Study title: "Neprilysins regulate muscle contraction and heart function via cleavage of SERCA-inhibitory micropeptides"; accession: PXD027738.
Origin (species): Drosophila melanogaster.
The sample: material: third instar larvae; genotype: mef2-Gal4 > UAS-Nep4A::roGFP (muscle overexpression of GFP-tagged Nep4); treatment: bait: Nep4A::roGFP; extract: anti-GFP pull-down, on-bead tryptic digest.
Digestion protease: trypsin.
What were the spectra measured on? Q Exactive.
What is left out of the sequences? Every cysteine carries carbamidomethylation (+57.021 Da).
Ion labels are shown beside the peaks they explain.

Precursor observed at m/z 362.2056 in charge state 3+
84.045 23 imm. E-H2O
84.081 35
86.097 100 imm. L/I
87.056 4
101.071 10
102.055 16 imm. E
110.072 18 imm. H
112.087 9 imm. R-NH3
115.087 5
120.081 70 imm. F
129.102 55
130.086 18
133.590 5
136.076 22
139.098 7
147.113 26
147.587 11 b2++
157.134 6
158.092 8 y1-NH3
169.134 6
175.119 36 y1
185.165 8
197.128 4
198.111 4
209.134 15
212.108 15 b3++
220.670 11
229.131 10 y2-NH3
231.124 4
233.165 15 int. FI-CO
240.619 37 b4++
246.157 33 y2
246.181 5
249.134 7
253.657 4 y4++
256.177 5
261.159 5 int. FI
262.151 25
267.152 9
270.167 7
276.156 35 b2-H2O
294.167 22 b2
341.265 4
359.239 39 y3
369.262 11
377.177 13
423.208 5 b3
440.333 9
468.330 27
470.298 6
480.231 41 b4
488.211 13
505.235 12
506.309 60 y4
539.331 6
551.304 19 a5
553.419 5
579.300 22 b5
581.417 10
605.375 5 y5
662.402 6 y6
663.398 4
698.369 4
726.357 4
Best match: RHEGVFIAR
Match confidence: 0.99
Formula: C48H77N17O12; Monoisotopic mass: 1083.5938 Da; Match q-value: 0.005; Protein match: rRNA 2'-O-methyltransferase fibrillarin (Fib, Q9W1V3); Species: Drosophila melanogaster; Cleavage: one end was not made by the enzyme; Stretches of unproven order: R1-H2